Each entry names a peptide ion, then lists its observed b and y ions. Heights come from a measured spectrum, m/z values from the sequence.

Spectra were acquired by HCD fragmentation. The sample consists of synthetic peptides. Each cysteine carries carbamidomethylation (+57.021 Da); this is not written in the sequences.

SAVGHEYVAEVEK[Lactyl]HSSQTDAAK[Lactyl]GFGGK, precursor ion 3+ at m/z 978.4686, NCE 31
131.081 (19%) "y3++"
147.113 (36%) "y1"
159.076 (39%) "b2"
204.134 (31%) "y2"
258.145 (34%) "b3"
261.156 (85%) "y3"
315.166 (12%) "b4"
333.184 (5%) "y6++"
408.224 (40%) "y4"
452.225 (46%) "b5"
457.722 (4%) "b9++"
465.246 (100%) "y5"
522.243 (13%) "b10++"
581.268 (83%) "b6"
665.362 (38%) "y6"
731.850 (42%) "y14++"
736.399 (33%) "y7"
744.331 (55%) "b7"
804.886 (35%) "b14++"
807.436 (45%) "y8"
831.908 (24%) "y15++"
843.400 (63%) "b8"
848.402 (29%) "b15++"
896.429 (22%) "y16++"
914.437 (35%) "b9"
922.463 (23%) "y9"
945.963 (6%) "y17++"
955.948 (29%) "b17++"
1010.485 (10%) "y18++"
1023.511 (41%) "y10"
1043.479 (42%) "b10"
1046.003 (33%) "y19++"
1063.985 (26%) "b19++"
1095.537 (25%) "y20++"
1135.022 (49%) "b21++"
1142.548 (6%) "b11"
1151.569 (20%) "y11"
1177.069 (26%) "y21++"
1235.080 (22%) "b22++"
1238.601 (66%) "y12"
1241.590 (54%) "y22++"
1263.591 (17%) "b23++"
1271.590 (36%) "b12"
1310.120 (9%) "y23++"
1325.633 (52%) "y13"
1338.630 (23%) "y24++"
1365.636 (5%) "b25++"
1388.165 (13%) "y25++"
1462.692 (27%) "y14"
1471.706 (33%) "b13"
1608.765 (9%) "b14"
1662.808 (15%) "y15"
1890.919 (3%) "y17"

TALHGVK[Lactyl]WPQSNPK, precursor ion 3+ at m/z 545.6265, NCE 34
147.113 (5%) "y1"
173.092 (6%) "b2"
244.166 (16%) "y2"
286.176 (1%) "b3"
287.153 (1%) "y5++"
290.166 (3%) "b6++"
335.680 (29%) "y6++"
358.208 (5%) "y3"
390.224 (3%) "b7++"
423.235 (10%) "b4"
428.719 (1%) "y7++"
445.241 (21%) "y4"
480.257 (14%) "b5"
483.264 (4%) "b8++"
573.299 (15%) "y5"
579.325 (29%) "b6"
670.352 (100%) "y6"
675.352 (2%) "y11++"
779.441 (45%) "b7"
856.431 (9%) "y7"
965.520 (8%) "b8"
1056.547 (1%) "y8"
1212.637 (2%) "y10"

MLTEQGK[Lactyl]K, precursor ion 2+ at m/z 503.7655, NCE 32
147.113 (15%) "y1"
245.132 (33%) "b2"
266.658 (1%) "y4++"
331.179 (1%) "y5++"
346.180 (9%) "b3"
347.229 (6%) "y2"
381.703 (3%) "y6++"
404.250 (19%) "y3"
438.245 (2%) "y7++"
475.222 (2%) "b4"
532.309 (20%) "y4"
603.281 (1%) "b5"
660.302 (1%) "b6"
661.352 (23%) "y5"
762.399 (100%) "y6"
860.418 (1%) "b7"
875.483 (23%) "y7"

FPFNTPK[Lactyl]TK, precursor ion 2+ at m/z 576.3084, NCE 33
147.113 (11%) "y1"
245.128 (48%) "b2"
248.160 (11%) "y2"
273.168 (1%) "y4++"
392.197 (5%) "b3"
448.277 (6%) "y3"
454.248 (2%) "y7++"
502.774 (90%) "y8++"
506.240 (4%) "b4"
545.329 (87%) "y4"
607.287 (4%) "b5"
646.377 (28%) "y5"
704.340 (1%) "b6"
760.420 (76%) "y6"
904.456 (2%) "b7"
907.488 (100%) "y7"
1004.541 (20%) "y8"

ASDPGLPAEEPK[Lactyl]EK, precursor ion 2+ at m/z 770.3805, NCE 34
147.113 (7%) "y1"
274.103 (2%) "b3"
428.178 (9%) "b5"
476.271 (2%) "y3"
500.253 (13%) "y8++"
541.262 (24%) "b6"
573.324 (44%) "y4"
633.832 (6%) "y11++"
702.367 (6%) "y5"
831.409 (5%) "y6"
902.447 (7%) "y7"
999.499 (100%) "y8"
1112.583 (3%) "y9"
1169.605 (4%) "y10"
1266.658 (4%) "y11"

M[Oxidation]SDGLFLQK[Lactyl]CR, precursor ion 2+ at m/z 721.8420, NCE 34
175.119 (100%) "y1"
235.075 (22%) "b2"
350.102 (13%) "b3"
407.123 (23%) "b4"
634.786 (11%) "b10++"

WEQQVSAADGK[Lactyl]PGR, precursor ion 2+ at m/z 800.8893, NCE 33
175.119 (72%) "y1"
316.129 (25%) "b2"
329.193 (38%) "y3"
444.188 (15%) "b3"
586.331 (40%) "y5"
701.358 (19%) "y6"
772.395 (25%) "y7"
843.432 (29%) "y8"
930.464 (100%) "y9"
1029.532 (50%) "y10"
1157.591 (29%) "y11"
1285.650 (11%) "y12"

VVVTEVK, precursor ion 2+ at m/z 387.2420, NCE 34
147.113 (55%) "y1"
199.144 (57%) "b2"
246.181 (91%) "y2"
298.213 (2%) "b3"
375.224 (17%) "y3"
399.260 (1%) "b4"
476.271 (60%) "y4"
528.303 (1%) "b5"
575.340 (100%) "y5"
674.408 (29%) "y6"

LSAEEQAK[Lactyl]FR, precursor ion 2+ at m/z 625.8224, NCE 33
175.119 (40%) "y1"
201.123 (28%) "b2"
272.160 (10%) "b3"
322.187 (38%) "y2"
361.203 (2%) "y5++"
401.203 (7%) "b4"
425.725 (1%) "y6++"
490.246 (1%) "y7++"
522.303 (41%) "y3"
525.764 (1%) "y8++"
530.246 (3%) "b5"
569.280 (1%) "y9++"
593.341 (71%) "y4"
658.304 (2%) "b6"
721.399 (77%) "y5"
729.341 (3%) "b7"
850.442 (100%) "y6"
979.484 (78%) "y7"
1050.521 (87%) "y8"
1137.553 (70%) "y9"

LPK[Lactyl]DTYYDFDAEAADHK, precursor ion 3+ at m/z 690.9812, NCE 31
147.113 (100%) "y1"
200.103 (4%) "y3++"
211.144 (3%) "b2"
271.140 (11%) "y5++"
284.172 (21%) "y2"
395.703 (1%) "b6++"
411.260 (8%) "b3"
470.236 (13%) "y4"
502.228 (13%) "y9++"
526.287 (4%) "b4"
534.748 (3%) "b8++"
627.335 (14%) "b5"
670.315 (16%) "y6"
741.353 (16%) "y7"
773.328 (1%) "y13++"
790.398 (12%) "b6"
856.380 (12%) "y8"
979.426 (6%) "y16++"
1003.448 (5%) "y9"
1068.488 (21%) "b8"

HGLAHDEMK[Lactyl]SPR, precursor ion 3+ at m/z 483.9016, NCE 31
175.119 (21%) "y1"
180.106 (1%) "y3++"
195.088 (18%) "b2"
258.638 (73%) "b5++"
272.172 (49%) "y2"
280.164 (33%) "y4++"
308.172 (18%) "b3"
316.151 (97%) "b6++"
345.684 (7%) "y5++"
359.204 (55%) "y3"
379.209 (75%) "b4"
380.672 (100%) "b7++"
446.193 (9%) "b8++"
516.268 (12%) "b5"
536.248 (21%) "y8++"
546.251 (9%) "b9++"
559.320 (63%) "y4"
571.767 (7%) "y9++"
589.767 (2%) "b10++"
628.309 (3%) "y10++"
631.295 (7%) "b6"
656.819 (34%) "y11++"
690.360 (53%) "y5"
760.337 (7%) "b7"
819.403 (43%) "y6"
891.378 (7%) "b8"
934.430 (56%) "y7"
1071.489 (5%) "y8"
1091.494 (1%) "b9"
1142.526 (1%) "y9"

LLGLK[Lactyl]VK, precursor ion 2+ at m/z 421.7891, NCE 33
147.113 (12%) "y1"
227.175 (14%) "b2"
246.181 (16%) "y2"
284.197 (4%) "b3"
446.297 (24%) "y3"
559.381 (7%) "y4"
616.403 (100%) "y5"
729.487 (27%) "y6"